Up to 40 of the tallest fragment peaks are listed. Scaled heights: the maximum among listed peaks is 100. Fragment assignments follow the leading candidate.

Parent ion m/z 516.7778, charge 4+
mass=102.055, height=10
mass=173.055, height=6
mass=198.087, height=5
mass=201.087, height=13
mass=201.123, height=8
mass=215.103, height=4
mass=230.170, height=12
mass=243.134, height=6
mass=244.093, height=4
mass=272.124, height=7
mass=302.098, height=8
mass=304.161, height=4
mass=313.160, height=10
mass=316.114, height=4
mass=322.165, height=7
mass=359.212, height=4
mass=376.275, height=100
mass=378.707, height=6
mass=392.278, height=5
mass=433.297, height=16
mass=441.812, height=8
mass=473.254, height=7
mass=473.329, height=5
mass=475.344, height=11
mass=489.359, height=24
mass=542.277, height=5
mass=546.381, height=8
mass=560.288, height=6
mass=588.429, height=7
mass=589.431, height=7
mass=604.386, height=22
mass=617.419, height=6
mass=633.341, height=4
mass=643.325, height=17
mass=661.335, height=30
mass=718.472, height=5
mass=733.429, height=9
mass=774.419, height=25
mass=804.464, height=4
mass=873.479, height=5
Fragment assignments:
* 376.275 = y1
* 661.335 = b4
* 774.419 = b5
* 489.359 = y2
* 604.386 = y3
* 643.325 = b4-H2O
* 201.087 = int(AE)
* 230.170 = whole tag
* 102.055 = E immonium
* 733.429 = y4
* 272.124 = int(VDG)
* 473.254 = b2
* 173.055 = int(DG)
* 560.288 = b3
* 873.479 = b6
* 542.277 = b3-H2O
* 244.093 = int(DGA)
* 633.341 = a4
* 804.464 = y5
* 359.212 = b1
* 316.114 = int(AED)
* 215.103 = int(VD)
Top hit: (tmt)-ENSTIVDGAGSAEDIK(tmt), almost certain
Modifications: a TMT 6/10/11-plex tag on the N-terminus and a TMT 6/10/11-plex tag on K16 | Formula: C81[13C]8H148N20[15N]2O33 | Calculated mass: 2063.0788 Da | Precursor mass error: +1.6 ppm | Source protein: Chaperonin GroEL (groL, A0A6P1ZMB9) | Location: 327-342 | Organism: Oceanidesulfovibrio marinus | Measured neutral mass: 2063.082 Da | Residues the ladder does not order: D7-S11

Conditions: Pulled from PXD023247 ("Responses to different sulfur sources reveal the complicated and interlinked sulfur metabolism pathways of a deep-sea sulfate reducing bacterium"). The material is from Oceanidesulfovibrio marinus. Proteins were cut into peptides with trypsin. How were the spectra acquired? On Q Exactive Plus, using HCD.